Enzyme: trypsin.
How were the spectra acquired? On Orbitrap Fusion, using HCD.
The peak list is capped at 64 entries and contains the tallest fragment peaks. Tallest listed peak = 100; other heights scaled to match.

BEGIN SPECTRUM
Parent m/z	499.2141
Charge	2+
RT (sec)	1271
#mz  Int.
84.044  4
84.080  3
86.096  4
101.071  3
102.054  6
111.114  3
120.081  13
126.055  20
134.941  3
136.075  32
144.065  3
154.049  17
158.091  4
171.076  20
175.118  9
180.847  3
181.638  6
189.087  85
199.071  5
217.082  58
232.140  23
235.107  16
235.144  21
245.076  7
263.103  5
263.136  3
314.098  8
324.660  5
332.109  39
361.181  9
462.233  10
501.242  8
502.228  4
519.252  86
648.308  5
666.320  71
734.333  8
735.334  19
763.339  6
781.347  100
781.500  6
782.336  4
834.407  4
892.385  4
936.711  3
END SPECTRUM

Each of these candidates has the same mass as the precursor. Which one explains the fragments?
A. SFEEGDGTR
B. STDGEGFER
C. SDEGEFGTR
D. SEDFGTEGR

(D)
Per candidate, the matched b and y ions number 2 for A, 2 for B, 3 for C and 9 for D.

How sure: 99%
Assignments:
781.347: y7
519.252: y5
189.087: a2
666.320: y6
217.082: b2
332.109: b3
232.140: y2
235.107: internal DF-CO
120.081: F immonium
462.233: y4
175.118: y1
361.181: y3
501.242: y5-H2O
314.098: b3-H2O
245.076: internal ED
763.339: y7-H2O
102.054: E immonium
648.308: y6-H2O
199.071: b2-H2O
324.660: y6-H2O++
263.103: internal DF
84.044: E-H2O immonium
892.385: y8-H2O
158.091: y1-NH3
502.228: y5-NH3